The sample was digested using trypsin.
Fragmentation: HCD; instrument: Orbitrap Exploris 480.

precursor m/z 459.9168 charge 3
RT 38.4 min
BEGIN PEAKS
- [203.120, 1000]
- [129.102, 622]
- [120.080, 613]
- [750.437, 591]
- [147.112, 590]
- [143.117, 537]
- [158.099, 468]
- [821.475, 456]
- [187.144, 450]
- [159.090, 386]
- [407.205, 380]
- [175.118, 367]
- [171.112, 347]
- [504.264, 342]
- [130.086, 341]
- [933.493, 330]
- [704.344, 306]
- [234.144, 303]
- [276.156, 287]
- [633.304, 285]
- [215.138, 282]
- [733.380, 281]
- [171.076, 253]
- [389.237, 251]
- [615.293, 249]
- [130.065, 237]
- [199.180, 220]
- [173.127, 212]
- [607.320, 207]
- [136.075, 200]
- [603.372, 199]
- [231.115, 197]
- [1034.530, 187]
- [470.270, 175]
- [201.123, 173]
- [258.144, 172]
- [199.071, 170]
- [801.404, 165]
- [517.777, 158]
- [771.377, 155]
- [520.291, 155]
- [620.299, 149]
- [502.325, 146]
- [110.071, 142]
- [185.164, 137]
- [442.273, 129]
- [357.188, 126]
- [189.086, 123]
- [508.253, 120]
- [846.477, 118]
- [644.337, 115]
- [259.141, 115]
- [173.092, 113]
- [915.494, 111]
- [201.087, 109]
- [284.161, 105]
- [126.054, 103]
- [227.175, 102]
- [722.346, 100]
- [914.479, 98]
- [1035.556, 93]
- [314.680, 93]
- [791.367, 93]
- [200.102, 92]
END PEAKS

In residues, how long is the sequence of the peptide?
Residue count: 12.

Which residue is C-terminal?
Lysine, written K.

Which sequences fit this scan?
MVLTSLLDRDSK (confidence 99%)

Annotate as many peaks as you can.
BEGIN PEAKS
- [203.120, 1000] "a2"
- [129.102, 622] "y1-H2O"
- [120.080, 613] "n/a"
- [750.437, 591] "n/a"
- [147.112, 590] "y1"
- [143.117, 537] "n/a"
- [158.099, 468] "n/a"
- [821.475, 456] "n/a"
- [187.144, 450] "n/a"
- [159.090, 386] "n/a"
- [407.205, 380] "n/a"
- [175.118, 367] "n/a"
- [171.112, 347] "n/a"
- [504.264, 342] "n/a"
- [130.086, 341] "y1-NH3"
- [933.493, 330] "y8"
- [704.344, 306] "n/a"
- [234.144, 303] "y2"
- [276.156, 287] "n/a"
- [633.304, 285] "n/a"
- [215.138, 282] "n/a"
- [733.380, 281] "y6"
- [171.076, 253] "n/a"
- [389.237, 251] "n/a"
- [615.293, 249] "n/a"
- [130.065, 237] "n/a"
- [199.180, 220] "n/a"
- [173.127, 212] "n/a"
- [607.320, 207] "b11-H2O 2+"
- [136.075, 200] "n/a"
- [603.372, 199] "n/a"
- [231.115, 197] "b2"
- [1034.530, 187] "n/a"
- [470.270, 175] "n/a"
- [201.123, 173] "n/a"
- [258.144, 172] "n/a"
- [199.071, 170] "n/a"
- [801.404, 165] "n/a"
- [517.777, 158] "y9 2+"
- [771.377, 155] "n/a"
- [520.291, 155] "n/a"
- [620.299, 149] "y5"
- [502.325, 146] "n/a"
- [110.071, 142] "n/a"
- [185.164, 137] "n/a"
- [442.273, 129] "n/a"
- [357.188, 126] "n/a"
- [189.086, 123] "n/a"
- [508.253, 120] "n/a"
- [846.477, 118] "y7"
- [644.337, 115] "n/a"
- [259.141, 115] "n/a"
- [173.092, 113] "n/a"
- [915.494, 111] "y8-H2O"
- [201.087, 109] "n/a"
- [284.161, 105] "n/a"
- [126.054, 103] "n/a"
- [227.175, 102] "n/a"
- [722.346, 100] "n/a"
- [914.479, 98] "n/a"
- [1035.556, 93] "n/a"
- [314.680, 93] "n/a"
- [791.367, 93] "n/a"
- [200.102, 92] "n/a"
END PEAKS

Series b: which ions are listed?
b2.

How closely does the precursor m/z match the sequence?
Referenced to the computed m/z of 459.9184, the error is -3.5 ppm.

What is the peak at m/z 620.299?
The peak at m/z 620.299 is y5: the last 5 residues (DRDSK), charge 1+.